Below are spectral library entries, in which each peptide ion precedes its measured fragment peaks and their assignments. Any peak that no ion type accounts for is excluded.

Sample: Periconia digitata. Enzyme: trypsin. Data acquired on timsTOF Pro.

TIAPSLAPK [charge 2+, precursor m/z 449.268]
286.174 , 2 b_3
315.197 , 6 y_3
369.211 , 4 internal IAPS
515.315 , 8 y_5
595.338 , 1 y_6-NH3
612.366 , 50 y_6
665.387 , 4 y_7-H2O
683.402 , 100 y_7
796.490 , 5 y_8
Chance of being right: 0.99

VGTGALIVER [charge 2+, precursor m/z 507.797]
287.134 , 3 y_2-NH3
304.156 , 6 y_2
368.190 , 2 b_5-H2O
386.199 , 5 b_5
403.227 , 20 y_3
481.272 , 5 b_6-H2O
499.286 , 2 b_6
516.308 , 54 y_4
594.361 , 7 b_7-H2O
629.392 , 86 y_5
700.429 , 52 y_6
739.437 , 1 y_7-H2O
740.422 , 3 y_7-NH3
757.454 , 82 y_7
840.471 , 8 b_9
858.500 , 49 y_8
897.512 , 55 y_9-H2O
915.516 , 100 y_9
Chance of being right: 0.99

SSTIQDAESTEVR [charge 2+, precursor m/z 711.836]
258.105 , 3 b_3-H2O
276.113 , 3 b_3
343.192 , 2 internal TIQ
371.189 , 10 b_4-H2O
389.199 , 7 b_4
499.248 , 1 b_5-H2O
504.281 , 6 y_4
591.303 , 17 y_5
614.270 , 3 b_6-H2O
632.280 , 6 b_6
668.308 , 1 y_12 2+
685.318 , 3 b_7-H2O
720.344 , 18 y_6
791.383 , 24 y_7
814.347 , 2 b_8-H2O
832.363 , 2 b_8
888.405 , 2 y_8-H2O
906.407 , 79 y_8
919.380 , 2 b_9
1017.443 , 18 y_9-NH3
1034.470 , 75 y_9
1131.458 , 2 b_11-H2O
1147.556 , 17 y_10
1230.582 , 16 y_11-H2O
1231.562 , 2 y_11-NH3
1248.575 , 15 b_12
1422.652 , 100 precursor
Chance of being right: 0.99

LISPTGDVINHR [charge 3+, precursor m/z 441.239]
199.181 , 5 a_2
409.188 , 11 y_3-NH3
426.217 , 25 y_3
496.248 , 5 y_9-NH3 2+
521.292 , 5 y_4-H2O
638.371 , 38 y_5
736.366 , 8 y_6-NH3
753.394 , 17 y_6
765.411 , 6 b_8-H2O
793.396 , 10 y_7-NH3
810.414 , 100 y_7
894.440 , 9 y_8-NH3
911.467 , 97 y_8
1095.544 , 57 y_10
Chance of being right: 0.99